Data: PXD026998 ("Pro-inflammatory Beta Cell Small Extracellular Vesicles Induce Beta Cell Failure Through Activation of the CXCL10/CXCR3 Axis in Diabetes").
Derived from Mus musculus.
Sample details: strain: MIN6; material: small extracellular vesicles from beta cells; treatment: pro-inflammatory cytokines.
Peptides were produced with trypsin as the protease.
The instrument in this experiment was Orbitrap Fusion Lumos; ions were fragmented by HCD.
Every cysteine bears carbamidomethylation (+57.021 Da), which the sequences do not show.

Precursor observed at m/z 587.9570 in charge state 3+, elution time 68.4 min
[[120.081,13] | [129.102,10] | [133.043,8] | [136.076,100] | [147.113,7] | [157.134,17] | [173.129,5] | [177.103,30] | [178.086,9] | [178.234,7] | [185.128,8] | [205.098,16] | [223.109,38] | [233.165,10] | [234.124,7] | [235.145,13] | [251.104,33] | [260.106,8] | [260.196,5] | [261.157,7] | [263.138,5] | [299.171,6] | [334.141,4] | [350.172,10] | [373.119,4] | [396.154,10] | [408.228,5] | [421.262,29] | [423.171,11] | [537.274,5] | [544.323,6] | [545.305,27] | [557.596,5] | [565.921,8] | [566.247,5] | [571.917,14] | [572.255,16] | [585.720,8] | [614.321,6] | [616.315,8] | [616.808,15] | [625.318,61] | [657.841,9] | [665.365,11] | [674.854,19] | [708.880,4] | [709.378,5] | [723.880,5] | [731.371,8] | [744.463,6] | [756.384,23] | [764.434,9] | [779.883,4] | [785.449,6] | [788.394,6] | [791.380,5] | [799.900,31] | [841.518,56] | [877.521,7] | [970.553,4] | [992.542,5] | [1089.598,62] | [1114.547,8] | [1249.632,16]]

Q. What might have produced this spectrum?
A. YSYVCPDLVKEFNK (99%)

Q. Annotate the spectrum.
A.
120.081	F immonium
129.102	y1-H2O
133.043	C(cam) immonium
136.076	Y immonium
147.113	y1
223.109	a2
251.104	b2
260.106	int. VC
261.157	y2
350.172	int. SYV
373.119	int. CPD
396.154	b3-H2O
408.228	y3
423.171	int. YVC
537.274	y4
545.305	y9^2
616.315	y10-H2O^2
616.808	y10-NH3^2
625.318	y10^2
665.365	y5
674.854	y11^2
756.384	y12^2
764.434	y6
791.380	y13-NH3^2
799.900	y13^2
877.521	y7
992.542	y8
1089.598	y9
1249.632	y10